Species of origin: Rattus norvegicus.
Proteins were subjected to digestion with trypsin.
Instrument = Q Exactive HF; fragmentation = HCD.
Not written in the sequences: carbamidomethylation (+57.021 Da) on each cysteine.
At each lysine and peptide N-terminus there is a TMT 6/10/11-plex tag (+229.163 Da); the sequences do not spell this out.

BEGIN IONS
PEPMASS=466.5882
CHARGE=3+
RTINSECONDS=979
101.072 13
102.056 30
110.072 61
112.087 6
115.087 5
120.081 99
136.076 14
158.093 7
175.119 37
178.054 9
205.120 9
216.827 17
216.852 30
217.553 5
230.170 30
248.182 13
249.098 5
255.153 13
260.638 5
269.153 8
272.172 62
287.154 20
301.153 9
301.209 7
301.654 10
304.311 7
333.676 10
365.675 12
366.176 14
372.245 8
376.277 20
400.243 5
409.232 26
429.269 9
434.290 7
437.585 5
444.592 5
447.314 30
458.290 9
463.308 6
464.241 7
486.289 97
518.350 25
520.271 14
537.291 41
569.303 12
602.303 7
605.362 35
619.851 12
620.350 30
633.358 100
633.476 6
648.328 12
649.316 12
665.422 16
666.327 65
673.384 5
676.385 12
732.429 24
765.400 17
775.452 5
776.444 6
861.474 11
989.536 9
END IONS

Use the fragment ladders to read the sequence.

Taking the precursor at m/z 466.5882 with its charge of 3+, we get a neutral mass of 1396.743 Da.

The y ions, taken from the C-terminus, build up from water plus a proton (19.018):
y1 175.119: +156.101 = R
y2 272.172: +97.053 = P
y3 409.232: +137.060 = H
y4 537.291: +128.059 = Q
y5 666.327: +129.036 = E
y6 765.400: +99.073 = V
Remainder from the last y ion to MH+: 632.35 = residues not identified by this step

b ions: N-terminus first, starting mass one proton (1.007):
b1 301.209: +300.202 = A with the terminal +229.16
b2 372.245: +71.036 = A
b3 429.269: +57.024 = G
b4 486.289: +57.020 = G
b5 633.358: +147.069 = F
b6 732.429: +99.071 = V
b7 861.474: +129.045 = E
b8 989.536: +128.062 = Q
Delta (MH+ - H2O - last b): 390.20 = residues not identified by this step

The assignment is AAGGFVEQHPR, and calculation gives its mass as 1396.741 Da.

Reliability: 99%
Identified fragments:
mz,ion
633.358,b5
120.081,imm. F
486.289,b4
666.327,y5
272.172,y2
110.072,imm. H
537.291,y4
175.119,y1
605.362,a5
102.056,imm. E
230.170,tag ion
409.232,y3
732.429,b6
765.400,y6
520.271,y4-NH3
101.072,imm. Q
648.328,y5-H2O
649.316,y5-NH3
861.474,b7
333.676,y5++
205.120,y3++
989.536,b8
429.269,b3
372.245,b2
269.153,y4++
301.209,b1
158.093,y1-NH3
112.087,imm. R-NH3
260.638,y4-NH3++